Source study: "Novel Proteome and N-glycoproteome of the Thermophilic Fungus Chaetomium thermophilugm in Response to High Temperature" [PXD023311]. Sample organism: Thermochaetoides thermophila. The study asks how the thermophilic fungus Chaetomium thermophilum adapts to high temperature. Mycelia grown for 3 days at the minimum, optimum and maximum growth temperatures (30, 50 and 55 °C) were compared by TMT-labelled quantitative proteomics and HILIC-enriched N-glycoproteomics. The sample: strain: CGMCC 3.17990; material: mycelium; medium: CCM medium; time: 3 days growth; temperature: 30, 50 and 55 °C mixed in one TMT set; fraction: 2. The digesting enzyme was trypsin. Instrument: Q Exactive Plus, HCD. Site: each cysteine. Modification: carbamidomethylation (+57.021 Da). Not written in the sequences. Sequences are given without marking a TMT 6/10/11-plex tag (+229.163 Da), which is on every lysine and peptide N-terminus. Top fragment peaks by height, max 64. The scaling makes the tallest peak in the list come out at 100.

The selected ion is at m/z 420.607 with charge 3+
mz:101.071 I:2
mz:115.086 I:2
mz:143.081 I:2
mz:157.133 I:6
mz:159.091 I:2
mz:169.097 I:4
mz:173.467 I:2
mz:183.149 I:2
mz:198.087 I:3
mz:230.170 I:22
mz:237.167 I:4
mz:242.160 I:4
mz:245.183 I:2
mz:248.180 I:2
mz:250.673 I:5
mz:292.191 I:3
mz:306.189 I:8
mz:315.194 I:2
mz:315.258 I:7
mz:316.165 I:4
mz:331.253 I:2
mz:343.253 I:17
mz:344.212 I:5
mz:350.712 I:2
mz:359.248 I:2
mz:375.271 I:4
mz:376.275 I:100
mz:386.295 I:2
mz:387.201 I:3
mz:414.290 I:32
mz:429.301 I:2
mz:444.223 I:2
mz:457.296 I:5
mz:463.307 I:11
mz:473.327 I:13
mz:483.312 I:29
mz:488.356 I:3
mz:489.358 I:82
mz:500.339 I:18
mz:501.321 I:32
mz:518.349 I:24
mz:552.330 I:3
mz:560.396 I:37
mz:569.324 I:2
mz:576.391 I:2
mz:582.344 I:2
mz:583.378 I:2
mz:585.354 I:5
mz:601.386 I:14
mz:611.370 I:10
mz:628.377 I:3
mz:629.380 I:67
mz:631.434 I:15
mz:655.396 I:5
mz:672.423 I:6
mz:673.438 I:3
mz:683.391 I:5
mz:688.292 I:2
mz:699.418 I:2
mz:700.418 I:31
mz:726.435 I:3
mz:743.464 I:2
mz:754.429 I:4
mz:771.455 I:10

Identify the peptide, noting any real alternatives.
IASQAALK (high)

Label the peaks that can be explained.
m/z 101.071: Q immonium
m/z 115.086: internal AA-CO
m/z 143.081: internal AA
m/z 230.170: whole tag
m/z 245.183: y2++
m/z 315.258: a1
m/z 343.253: b1
m/z 359.248: y1-NH3
m/z 376.275: y1
m/z 386.295: a2
m/z 414.290: b2
m/z 473.327: a3
m/z 483.312: b3-H2O
m/z 489.358: y2
m/z 501.321: b3
m/z 560.396: y3
m/z 601.386: a4
m/z 611.370: b4-H2O
m/z 629.380: b4
m/z 631.434: y4
m/z 672.423: a5
m/z 683.391: b5-NH3
m/z 700.418: b5
m/z 743.464: a6
m/z 754.429: b6-NH3
m/z 771.455: b6

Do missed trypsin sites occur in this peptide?
No missed sites.

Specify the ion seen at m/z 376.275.
That peak, m/z 376.275, is y1: the last residue (K), charge 1+.

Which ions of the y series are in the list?
y1, y2, y3 and y4.